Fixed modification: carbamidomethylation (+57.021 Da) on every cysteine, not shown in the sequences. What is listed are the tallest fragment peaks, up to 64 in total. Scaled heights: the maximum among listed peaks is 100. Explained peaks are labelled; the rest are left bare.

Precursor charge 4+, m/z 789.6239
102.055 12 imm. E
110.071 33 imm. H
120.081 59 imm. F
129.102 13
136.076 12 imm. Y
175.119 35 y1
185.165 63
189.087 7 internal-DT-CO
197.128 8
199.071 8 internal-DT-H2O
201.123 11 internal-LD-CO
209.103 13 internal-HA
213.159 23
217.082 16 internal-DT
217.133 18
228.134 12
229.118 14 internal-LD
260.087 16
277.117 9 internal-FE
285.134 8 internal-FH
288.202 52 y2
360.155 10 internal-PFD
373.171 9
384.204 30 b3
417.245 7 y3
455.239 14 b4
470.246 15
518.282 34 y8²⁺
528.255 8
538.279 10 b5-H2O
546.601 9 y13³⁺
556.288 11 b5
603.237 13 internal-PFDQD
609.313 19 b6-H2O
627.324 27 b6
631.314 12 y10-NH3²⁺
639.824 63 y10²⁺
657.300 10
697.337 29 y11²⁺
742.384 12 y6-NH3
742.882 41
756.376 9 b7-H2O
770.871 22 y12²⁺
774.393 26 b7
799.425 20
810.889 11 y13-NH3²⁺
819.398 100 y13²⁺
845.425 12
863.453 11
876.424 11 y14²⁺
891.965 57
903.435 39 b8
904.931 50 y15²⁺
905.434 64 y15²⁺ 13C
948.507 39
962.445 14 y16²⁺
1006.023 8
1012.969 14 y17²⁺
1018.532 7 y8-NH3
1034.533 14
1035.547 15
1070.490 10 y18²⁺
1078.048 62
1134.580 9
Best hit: VFHATAFELDTDGNPFDQDIYGREELR - very high
Mass error: +1.0 ppm | Cleavages seen: 19 of 26 | Taxon: Homo sapiens | Measured neutral mass: 3154.466 Da | Order taken from the database: V1-H3, Q18-D19, I20-E24

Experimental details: Taxonomy: Homo sapiens. Sample details: material: primary fibroblasts; treatment: interleukin 1-beta; extract: cytoplasmic fraction; method: Q Exactive, data-dependent, label-free. The spectra were recorded with HCD fragmentation.